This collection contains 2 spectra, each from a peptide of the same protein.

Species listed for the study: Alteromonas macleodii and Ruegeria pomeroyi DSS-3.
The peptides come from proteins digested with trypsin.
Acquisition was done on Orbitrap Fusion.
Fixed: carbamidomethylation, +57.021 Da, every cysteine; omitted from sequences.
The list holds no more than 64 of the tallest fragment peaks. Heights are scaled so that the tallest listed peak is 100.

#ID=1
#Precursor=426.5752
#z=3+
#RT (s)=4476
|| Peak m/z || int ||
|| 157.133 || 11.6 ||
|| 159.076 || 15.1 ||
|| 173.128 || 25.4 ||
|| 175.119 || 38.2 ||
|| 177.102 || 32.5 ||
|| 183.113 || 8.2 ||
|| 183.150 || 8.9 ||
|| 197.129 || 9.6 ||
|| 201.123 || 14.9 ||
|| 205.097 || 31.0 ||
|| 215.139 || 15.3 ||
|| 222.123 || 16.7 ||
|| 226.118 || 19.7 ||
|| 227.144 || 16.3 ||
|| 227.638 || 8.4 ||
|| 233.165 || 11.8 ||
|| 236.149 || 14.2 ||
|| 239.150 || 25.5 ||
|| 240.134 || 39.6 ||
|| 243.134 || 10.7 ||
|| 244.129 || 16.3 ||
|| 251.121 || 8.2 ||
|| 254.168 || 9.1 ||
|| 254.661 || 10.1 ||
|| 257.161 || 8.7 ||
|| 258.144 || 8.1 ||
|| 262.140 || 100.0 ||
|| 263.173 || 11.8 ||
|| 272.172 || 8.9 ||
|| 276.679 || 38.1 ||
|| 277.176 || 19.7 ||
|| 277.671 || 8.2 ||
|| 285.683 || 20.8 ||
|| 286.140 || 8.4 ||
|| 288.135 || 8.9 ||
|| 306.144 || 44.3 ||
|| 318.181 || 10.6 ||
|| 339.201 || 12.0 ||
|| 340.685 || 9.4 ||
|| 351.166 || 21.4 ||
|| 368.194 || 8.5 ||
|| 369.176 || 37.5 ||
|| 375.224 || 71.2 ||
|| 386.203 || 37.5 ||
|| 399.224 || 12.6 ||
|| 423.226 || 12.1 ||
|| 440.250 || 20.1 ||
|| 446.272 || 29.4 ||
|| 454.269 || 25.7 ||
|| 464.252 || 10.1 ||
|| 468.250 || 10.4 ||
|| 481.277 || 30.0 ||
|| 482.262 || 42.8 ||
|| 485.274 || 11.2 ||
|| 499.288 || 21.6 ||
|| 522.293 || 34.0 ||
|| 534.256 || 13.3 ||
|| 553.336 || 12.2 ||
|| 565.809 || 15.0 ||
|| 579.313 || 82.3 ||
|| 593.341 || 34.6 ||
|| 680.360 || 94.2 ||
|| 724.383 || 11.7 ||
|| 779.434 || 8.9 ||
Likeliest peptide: QKEIVTGFLDK
Conf.: secure, 99%
Marked peaks: 159.076 [internal TG] | 173.128 [internal VT-CO] | 177.102 [internal GF-CO] | 183.113 [internal VT-H2O] | 201.123 [internal VT] | 205.097 [internal GF] | 215.139 [internal EI-CO] | 239.150 [b2-H2O] | 240.134 [b2-NH3] | 243.134 [internal EI] | 244.129 [y2-H2O] | 257.161 [b2] | 258.144 [internal KE] | 262.140 [y2] | 288.135 [internal TGF-H2O] | 306.144 [internal TGF] | 318.181 [internal GFL] | 340.685 [y6++] | 368.194 [b3-H2O] | 369.176 [b3-NH3] | 375.224 [y3] | 386.203 [b3] | 481.277 [b4-H2O] | 482.262 [b4-NH3] | 499.288 [b4] | 522.293 [y4] | 579.313 [y5] | 680.360 [y6] | 779.434 [y7]

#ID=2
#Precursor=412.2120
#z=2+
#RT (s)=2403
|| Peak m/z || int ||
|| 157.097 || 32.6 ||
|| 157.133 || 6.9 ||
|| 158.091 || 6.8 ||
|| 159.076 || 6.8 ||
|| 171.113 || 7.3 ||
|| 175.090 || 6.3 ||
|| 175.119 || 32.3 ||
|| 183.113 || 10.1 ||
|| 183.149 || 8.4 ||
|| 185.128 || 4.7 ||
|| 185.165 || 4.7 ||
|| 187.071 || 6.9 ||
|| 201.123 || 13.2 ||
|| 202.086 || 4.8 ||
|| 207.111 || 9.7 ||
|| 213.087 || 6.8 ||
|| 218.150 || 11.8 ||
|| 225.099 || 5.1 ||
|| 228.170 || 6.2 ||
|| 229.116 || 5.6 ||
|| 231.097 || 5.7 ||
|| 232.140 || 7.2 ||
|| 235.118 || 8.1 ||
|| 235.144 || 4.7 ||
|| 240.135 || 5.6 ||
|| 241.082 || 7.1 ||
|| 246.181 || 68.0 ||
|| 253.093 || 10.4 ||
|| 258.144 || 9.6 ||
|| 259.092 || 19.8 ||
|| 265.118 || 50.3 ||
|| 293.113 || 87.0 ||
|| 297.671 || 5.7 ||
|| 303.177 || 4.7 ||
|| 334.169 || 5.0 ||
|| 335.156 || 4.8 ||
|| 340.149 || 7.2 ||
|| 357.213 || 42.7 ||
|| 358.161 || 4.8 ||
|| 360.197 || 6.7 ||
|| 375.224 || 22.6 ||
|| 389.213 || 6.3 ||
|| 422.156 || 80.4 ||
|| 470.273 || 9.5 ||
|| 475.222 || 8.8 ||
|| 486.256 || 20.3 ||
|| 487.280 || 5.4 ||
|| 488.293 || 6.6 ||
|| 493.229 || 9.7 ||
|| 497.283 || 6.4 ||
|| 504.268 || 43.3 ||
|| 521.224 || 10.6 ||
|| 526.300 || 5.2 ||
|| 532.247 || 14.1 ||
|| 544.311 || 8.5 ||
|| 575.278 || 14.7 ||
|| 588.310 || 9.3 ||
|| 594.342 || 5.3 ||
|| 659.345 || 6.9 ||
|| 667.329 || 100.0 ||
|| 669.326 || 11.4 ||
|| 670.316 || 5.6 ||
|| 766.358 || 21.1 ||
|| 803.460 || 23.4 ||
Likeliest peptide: GVYEEVK
Conf.: secure, 98%
Marked peaks: 157.097 [b2] | 228.170 [y2-H2O] | 246.181 [y2] | 334.169 [y5++] | 340.149 [internal EEV-H2O] | 357.213 [y3-H2O] | 358.161 [internal EEV] | 375.224 [y3] | 422.156 [internal YEE] | 486.256 [y4-H2O] | 504.268 [y4] | 521.224 [internal VYEE] | 667.329 [y5]

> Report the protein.
Aldehyde dehydrogenase family protein (SPO0097, Q5LWQ0, Ruegeria pomeroyi).

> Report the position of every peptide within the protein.
GVYEEVK (299-305), QKEIVTGFLDK (334-344).

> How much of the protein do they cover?
Coverage 4% (18/483 residues).